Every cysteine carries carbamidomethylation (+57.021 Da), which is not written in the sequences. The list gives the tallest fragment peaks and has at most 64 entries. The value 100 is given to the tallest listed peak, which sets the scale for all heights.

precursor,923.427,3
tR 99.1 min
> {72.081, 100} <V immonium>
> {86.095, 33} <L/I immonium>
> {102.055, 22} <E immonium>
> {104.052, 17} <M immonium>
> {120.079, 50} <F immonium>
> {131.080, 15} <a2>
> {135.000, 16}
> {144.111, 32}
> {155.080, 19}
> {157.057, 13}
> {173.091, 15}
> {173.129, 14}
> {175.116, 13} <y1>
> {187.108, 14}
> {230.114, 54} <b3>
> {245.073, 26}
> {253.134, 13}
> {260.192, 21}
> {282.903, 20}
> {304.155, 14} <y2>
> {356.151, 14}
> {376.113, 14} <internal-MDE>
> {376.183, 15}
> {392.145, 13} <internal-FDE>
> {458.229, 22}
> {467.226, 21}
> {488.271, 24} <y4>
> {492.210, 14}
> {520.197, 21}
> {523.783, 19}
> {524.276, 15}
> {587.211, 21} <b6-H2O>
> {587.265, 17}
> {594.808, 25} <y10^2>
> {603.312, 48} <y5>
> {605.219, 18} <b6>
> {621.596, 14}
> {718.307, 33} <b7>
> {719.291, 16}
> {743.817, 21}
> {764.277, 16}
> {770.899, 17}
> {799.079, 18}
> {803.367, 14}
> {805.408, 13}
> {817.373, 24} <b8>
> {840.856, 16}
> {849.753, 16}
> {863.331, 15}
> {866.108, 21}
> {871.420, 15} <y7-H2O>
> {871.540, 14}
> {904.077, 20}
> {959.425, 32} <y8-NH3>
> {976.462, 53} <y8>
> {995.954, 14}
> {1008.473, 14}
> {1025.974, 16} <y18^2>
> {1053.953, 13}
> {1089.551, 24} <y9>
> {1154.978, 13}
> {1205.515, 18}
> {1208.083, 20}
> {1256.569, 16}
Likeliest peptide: SAAMDELVDEGAFDEVLSDK(carb)DAIER
Match confidence: 0.40
Measured neutral mass: 2767.259 Da

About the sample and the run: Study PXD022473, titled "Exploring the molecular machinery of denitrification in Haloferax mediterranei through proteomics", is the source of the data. Sampled organism(s): Haloferax mediterranei ATCC 33500. Conditions of this sample: strain: R-4 (ATCC 33500); material: membrane fraction (detergent micelles); genotype: wild type; treatment: anaerobic with 50 mM nitrate (denitrifying); time: 6 days anaerobic incubation; medium: 20% salt water with 0.5% yeast extract; extract: Triton X-100 solubilised membrane proteins; method: reversed-phase peptide LC, positive ESI QTOF, Auto MS/MS. Protein cleavage by trypsin. Fragment ions were generated by CID.